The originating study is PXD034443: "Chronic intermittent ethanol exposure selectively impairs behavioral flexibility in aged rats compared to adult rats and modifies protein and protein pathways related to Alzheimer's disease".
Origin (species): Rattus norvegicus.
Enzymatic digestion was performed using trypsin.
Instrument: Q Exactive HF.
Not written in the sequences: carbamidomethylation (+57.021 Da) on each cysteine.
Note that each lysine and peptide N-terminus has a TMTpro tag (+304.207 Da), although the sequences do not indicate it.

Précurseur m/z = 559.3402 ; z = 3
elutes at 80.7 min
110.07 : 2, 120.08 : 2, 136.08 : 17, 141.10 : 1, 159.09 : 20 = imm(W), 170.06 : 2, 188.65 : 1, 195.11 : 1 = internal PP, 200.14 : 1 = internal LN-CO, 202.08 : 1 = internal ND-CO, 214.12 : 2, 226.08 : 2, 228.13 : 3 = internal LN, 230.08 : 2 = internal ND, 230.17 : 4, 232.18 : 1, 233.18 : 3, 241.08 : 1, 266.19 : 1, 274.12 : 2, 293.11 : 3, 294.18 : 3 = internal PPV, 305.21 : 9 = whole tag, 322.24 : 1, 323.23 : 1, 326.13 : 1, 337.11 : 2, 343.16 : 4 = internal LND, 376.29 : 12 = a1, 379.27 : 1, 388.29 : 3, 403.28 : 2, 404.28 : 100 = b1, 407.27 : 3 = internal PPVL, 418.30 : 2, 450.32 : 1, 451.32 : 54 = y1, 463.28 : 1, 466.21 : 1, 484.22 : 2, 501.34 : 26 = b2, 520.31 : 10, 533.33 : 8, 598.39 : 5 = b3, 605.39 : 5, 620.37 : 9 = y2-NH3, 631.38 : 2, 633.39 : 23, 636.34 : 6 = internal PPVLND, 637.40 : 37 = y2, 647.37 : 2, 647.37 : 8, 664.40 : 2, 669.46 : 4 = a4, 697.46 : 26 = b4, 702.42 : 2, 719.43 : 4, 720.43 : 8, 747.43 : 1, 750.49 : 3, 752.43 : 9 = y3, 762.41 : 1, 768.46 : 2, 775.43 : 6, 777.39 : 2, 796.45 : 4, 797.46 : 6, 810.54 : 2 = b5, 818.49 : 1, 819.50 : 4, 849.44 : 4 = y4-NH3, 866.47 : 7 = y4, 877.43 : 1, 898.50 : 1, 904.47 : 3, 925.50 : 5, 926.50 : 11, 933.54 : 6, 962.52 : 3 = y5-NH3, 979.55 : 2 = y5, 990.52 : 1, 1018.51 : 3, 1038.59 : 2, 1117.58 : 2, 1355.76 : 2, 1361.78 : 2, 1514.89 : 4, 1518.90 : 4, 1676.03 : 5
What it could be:
1) VPPVLNDWK (confidence 99%)
Modified residues: only the fixed ones
Elemental formula: C67[13C]14H128N14[15N]4O19
Bond coverage: 8 of 8
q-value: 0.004
Protein: Dmx-like 2 (Dmxl2, F1M3W5)
Position in protein: 153-161
Taxon: Rattus norvegicus
Observed mass: 1674.999 Da